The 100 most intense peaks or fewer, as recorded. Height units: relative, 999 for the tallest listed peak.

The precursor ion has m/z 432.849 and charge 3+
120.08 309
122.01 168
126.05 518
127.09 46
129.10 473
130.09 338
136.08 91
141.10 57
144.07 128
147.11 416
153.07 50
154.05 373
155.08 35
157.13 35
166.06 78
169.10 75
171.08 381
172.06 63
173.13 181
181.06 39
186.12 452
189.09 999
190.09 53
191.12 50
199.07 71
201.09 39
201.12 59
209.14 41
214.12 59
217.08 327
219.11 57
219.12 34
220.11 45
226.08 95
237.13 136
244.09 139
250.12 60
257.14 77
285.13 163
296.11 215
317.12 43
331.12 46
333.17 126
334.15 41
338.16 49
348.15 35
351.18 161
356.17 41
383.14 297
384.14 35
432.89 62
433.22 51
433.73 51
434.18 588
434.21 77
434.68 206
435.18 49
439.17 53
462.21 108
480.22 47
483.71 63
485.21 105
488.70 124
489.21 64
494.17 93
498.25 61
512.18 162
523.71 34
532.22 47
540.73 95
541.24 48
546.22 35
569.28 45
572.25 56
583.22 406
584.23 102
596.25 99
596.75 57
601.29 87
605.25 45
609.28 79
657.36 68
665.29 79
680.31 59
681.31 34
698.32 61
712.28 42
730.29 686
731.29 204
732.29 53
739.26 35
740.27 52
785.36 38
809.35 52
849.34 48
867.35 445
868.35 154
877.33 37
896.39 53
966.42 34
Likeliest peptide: SENVHFAESC[Methylthio]K, probability 99%
Chemical formula: C53H81N15O19S2
Explained intensity: 62%
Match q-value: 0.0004
Protein's organism: Marchantia polymorpha
Observed mass: 1295.525 Da
Order not fixed by the main ion series: none
Labelled peaks:
a2+: 189.09
y6+: 730.29
y1-H2O+: 129.10
internal-NV-CO: 186.12
y7+: 867.35
y1+: 147.11
y5+: 583.22
y1-NH3+: 130.09
b2+: 217.08
Imm-F: 120.08
y3+: 383.14
y2+: 296.11
y6+ isotope: 731.29
internal-HF: 285.13
y4+: 512.18
internal-NVH: 351.18
y7+ isotope: 868.35
internal-EN: 244.09
internal-VH: 237.13
internal-HFAE: 485.21
y5+ isotope: 584.23
y10-H2O++: 596.25
internal-EN-H2O: 226.08
y9++: 540.73
y4-H2O+: 494.17
internal-HF-CO: 257.14
b2-H2O+: 199.07
y8++: 483.71
internal-NVHF: 498.25
internal-NV: 214.12
y10-H2O++ isotope: 596.75
internal-FA: 219.11
a2+ isotope: 190.09
b8-H2O+: 896.39
y6+ 2nd isotope: 732.29
internal-FA-CO: 191.12
y7-H2O+: 849.34
y9++ isotope: 541.24
internal-ENVH: 480.22
y9-NH3++: 532.22
b3+: 331.12
y10++: 605.25
y6-H2O+: 712.28
internal-VH-CO: 209.14
internal-HFA: 356.17
internal-AE: 201.09
b7+: 785.36
y3+ isotope: 384.14
internal-FAE: 348.15
y8+: 966.42

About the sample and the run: Species sampled: Marchantia polymorpha. Peptides were generated by digestion with trypsin. Mass spectrometer: Orbitrap Exploris 480. Fragmentation method: HCD.